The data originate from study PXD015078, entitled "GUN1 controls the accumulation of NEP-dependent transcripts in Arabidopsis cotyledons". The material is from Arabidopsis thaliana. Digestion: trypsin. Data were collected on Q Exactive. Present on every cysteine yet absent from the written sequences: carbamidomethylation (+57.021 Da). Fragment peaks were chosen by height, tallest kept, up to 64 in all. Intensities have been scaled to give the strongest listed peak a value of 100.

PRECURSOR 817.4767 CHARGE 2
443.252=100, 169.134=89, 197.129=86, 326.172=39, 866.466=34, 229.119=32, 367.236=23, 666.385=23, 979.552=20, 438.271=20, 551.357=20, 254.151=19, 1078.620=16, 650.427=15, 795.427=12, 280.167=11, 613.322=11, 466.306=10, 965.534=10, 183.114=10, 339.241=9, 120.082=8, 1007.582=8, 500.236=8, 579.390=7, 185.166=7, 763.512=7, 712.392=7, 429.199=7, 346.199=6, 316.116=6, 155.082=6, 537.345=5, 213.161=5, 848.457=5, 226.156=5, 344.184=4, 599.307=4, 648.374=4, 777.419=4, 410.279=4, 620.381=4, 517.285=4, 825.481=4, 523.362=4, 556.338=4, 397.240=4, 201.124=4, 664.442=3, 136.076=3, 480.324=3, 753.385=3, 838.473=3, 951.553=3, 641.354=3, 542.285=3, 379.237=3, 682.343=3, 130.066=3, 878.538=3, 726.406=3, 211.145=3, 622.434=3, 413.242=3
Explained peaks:
346.199	y3
443.252	y4
556.338	y5
213.161	b2
367.236	b4
466.306	b5
579.390	b6
650.427	b7
763.512	b8
878.538	b9
1007.582	b10
1078.620	b11
229.119	y2-H2O
185.166	a2
339.241	a4
622.434	a7
254.151	PGV internal
316.116	DEA internal
326.172	PVT[+27.9949] internal
413.242	IALD internal
429.199	ALDE internal
438.271	PGVIA internal
551.357	PGVIAL internal
Assignment: VLPGVIALDEAIPVT[+27.9949]V
Match confidence: fairly confident, 85%
Could also be: none of these - doubtful, 15%
Molecular formula: C76H128N16O23; Precursor error: +3.1 ppm; Observed mass: 1632.939 Da